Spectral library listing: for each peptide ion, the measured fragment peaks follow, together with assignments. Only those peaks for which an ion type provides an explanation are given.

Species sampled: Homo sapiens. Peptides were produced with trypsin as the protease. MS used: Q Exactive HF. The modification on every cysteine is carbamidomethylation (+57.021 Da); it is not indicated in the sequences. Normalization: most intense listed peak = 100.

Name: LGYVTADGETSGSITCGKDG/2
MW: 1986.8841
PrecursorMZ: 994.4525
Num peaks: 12
334.175 100 b3
376.185 19 y4
534.288 21 b5
536.211 21 y5
637.260 81 y6
894.399 19 y9
981.424 24 y10
1082.475 57 y11
1268.541 60 y13
1383.563 64 y14
1454.618 56 y15
1555.649 88 y16
Posterior probability: 0.99

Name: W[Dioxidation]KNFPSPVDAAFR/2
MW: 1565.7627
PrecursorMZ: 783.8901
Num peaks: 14
120.081 12 imm F
159.091 5 imm W
175.119 12 y1
197.127 5 PV internal
329.160 6 b2-H2O
461.215 5 b3
464.261 29 y4
591.261 6 b4-NH3
674.854 6 y12^2+
775.405 22 y7
862.443 12 y8
959.496 100 y9
1106.563 32 y10
1220.605 31 y11
Posterior probability: 0.90

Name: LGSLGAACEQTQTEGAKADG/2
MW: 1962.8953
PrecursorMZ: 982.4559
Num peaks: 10
171.113 27 b2
258.145 82 b3
390.194 50 y4
518.254 30 y6
977.445 36 y10
1105.526 34 y11
1394.575 85 y13
1465.622 100 y14
1536.642 33 y15
1593.662 43 y16
Posterior probability: 0.99